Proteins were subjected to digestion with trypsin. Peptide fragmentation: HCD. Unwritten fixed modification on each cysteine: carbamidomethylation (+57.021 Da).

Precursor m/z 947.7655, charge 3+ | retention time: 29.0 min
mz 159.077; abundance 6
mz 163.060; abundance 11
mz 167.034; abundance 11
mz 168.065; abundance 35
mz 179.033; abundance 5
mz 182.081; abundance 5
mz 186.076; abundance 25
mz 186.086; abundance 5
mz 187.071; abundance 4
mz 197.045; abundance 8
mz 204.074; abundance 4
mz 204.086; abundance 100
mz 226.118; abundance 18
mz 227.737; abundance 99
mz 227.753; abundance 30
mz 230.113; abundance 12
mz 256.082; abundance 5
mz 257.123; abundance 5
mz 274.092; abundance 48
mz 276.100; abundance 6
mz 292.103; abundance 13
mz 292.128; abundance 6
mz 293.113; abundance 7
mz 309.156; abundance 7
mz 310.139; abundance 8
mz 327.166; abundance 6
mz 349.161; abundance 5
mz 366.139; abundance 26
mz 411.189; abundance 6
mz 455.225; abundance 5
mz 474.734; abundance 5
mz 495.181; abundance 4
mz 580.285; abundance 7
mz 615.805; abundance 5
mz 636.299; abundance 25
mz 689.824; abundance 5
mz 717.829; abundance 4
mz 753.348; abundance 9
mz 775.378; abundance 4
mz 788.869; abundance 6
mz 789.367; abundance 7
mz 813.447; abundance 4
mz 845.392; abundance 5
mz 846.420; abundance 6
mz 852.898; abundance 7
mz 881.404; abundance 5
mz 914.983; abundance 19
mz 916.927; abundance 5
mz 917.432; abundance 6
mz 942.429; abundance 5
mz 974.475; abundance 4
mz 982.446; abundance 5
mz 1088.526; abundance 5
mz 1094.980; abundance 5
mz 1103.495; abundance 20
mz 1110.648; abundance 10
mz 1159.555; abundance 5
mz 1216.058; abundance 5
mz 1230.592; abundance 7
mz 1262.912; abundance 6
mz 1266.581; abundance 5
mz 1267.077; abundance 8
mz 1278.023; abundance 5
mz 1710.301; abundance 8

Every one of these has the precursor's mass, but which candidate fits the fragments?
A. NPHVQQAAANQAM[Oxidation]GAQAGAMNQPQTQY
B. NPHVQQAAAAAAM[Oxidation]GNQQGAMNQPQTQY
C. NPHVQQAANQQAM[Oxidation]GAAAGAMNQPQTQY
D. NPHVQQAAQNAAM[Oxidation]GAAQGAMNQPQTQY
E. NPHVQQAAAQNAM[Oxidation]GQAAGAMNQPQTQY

NPHVQQAAQNAAM[Oxidation]GAAQGAMNQPQTQY, choice D. How many b and y ions does each candidate match? 20 for A, 15 for B, 16 for C, 23 for D and 19 for E.

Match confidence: almost certain
Ion assignments:
182.08: y1
257.12: internal NAA
276.10: internal AM[Oxidation]G
292.13: y2-H2O
293.11: y2-NH3
309.16: internal PQT-H2O
310.14: y2
327.17: internal PQT
349.16: b3
411.19: y3
455.23: internal QPQT
580.29: b11++
615.81: b12++
636.30: y5
717.83: b14++
753.35: b15++
775.38: b7
788.87: b16++
789.37: b16++ M+1
846.42: b8
852.90: b17++
881.40: b18++
916.93: b19++
917.43: b19++ M+1
974.48: b9
982.45: b20++
1088.53: b10
1094.98: b22-NH3++
1103.50: b22++
1159.56: b11
1216.06: b24++
1230.59: b12
1266.58: b25++
1267.08: b25++ M+1